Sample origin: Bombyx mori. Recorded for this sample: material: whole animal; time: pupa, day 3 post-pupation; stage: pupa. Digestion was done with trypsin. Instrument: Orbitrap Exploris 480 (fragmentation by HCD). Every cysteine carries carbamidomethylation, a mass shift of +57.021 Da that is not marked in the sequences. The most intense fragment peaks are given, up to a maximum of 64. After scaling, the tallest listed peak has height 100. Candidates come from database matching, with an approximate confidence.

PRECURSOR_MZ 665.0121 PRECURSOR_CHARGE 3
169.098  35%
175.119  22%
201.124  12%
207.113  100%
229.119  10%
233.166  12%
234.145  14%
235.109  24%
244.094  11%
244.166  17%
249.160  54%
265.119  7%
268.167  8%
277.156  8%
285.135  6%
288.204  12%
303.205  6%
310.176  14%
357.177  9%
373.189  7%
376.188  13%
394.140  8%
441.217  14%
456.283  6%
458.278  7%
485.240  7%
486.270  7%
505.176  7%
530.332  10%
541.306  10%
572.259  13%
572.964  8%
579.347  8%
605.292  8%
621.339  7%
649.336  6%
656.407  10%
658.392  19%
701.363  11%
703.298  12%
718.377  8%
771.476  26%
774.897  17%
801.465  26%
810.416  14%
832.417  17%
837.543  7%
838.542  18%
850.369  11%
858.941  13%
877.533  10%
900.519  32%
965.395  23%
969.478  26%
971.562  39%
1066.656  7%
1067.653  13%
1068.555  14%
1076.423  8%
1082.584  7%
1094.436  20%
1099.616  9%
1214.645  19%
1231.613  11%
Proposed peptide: YIPAFGLYVHNLNQESK [0.99]
Explained intensity: 26%; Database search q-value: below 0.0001; Source protein: Carboxypeptidase (101740827, A0A8R1WLL7); Species: Bombyx mori; Residues whose order the peaks leave open: Y1-I2, N13-E15, S16-K17
Fragment ions: 234.15: y2 | 249.16: a2 | 277.16: b2 | 373.19: PAFG internal | 485.24: y8^2+ | 486.27: PAFGL internal | 572.96: y15^3+ | 605.29: y5 | 621.34: a6 | 649.34: b6 | 701.36: y12^2+ | 718.38: y6 | 774.90: y13^2+ | 810.42: y14^2+ | 832.42: y7 | 858.94: y15^2+ | 969.48: y8 | 1068.56: y9 | 1231.61: y10